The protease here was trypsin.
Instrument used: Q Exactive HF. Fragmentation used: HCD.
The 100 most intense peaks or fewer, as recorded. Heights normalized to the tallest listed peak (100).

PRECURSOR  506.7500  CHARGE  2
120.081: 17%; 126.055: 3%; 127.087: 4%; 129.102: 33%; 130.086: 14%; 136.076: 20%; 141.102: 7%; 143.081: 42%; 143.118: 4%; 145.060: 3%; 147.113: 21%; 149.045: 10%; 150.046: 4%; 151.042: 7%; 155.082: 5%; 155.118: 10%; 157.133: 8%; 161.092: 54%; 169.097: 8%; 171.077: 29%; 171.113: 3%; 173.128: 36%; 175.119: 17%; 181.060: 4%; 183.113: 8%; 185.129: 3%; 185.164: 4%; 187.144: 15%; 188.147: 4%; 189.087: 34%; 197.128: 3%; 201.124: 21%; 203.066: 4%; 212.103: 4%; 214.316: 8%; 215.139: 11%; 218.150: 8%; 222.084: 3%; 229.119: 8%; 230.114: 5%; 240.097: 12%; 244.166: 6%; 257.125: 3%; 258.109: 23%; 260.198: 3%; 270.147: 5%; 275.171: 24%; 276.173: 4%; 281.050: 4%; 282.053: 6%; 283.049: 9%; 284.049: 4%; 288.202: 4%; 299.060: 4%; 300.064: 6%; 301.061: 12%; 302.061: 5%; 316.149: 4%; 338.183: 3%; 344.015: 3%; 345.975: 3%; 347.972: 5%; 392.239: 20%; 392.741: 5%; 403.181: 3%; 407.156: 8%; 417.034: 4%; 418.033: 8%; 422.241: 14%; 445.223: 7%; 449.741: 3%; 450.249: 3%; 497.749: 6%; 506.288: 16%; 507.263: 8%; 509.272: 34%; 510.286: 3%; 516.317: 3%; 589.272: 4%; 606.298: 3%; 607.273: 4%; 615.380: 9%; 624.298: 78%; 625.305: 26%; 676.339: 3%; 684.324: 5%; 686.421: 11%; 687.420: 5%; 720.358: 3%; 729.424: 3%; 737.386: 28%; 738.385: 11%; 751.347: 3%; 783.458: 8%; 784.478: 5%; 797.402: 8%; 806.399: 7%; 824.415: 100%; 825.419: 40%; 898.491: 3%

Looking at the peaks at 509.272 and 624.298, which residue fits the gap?
The match is aspartate (D): gap 115.026, residue mass 115.027.

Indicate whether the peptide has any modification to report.
No reportable modification.

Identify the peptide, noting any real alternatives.
STSIDSFGAK
Assignment confidence: 99%

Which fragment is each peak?
Imm-F at 120.081, y1-H2O at 129.102, y1-NH3 at 130.086, y1 at 147.113, a2 at 161.092, b2-H2O at 171.077, b2 at 189.087, y2-NH3 at 201.124, int DS at 203.066, y2 at 218.150, int ID at 229.119, b3-H2O at 258.109, y3 at 275.171, y3 isotope at 276.173, int SID at 316.149, int SIDS at 403.181, int DSFG at 407.156, y4 at 422.241, p-H2O++ at 497.749, y5 at 509.272, y6-NH3 at 607.273, y6 at 624.298, y6 isotope at 625.305, y7-NH3 at 720.358, y7 at 737.386, y7 isotope at 738.385, y8-H2O at 806.399, y8 at 824.415, y8 isotope at 825.419

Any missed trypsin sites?
It has none.

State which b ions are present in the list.
b2.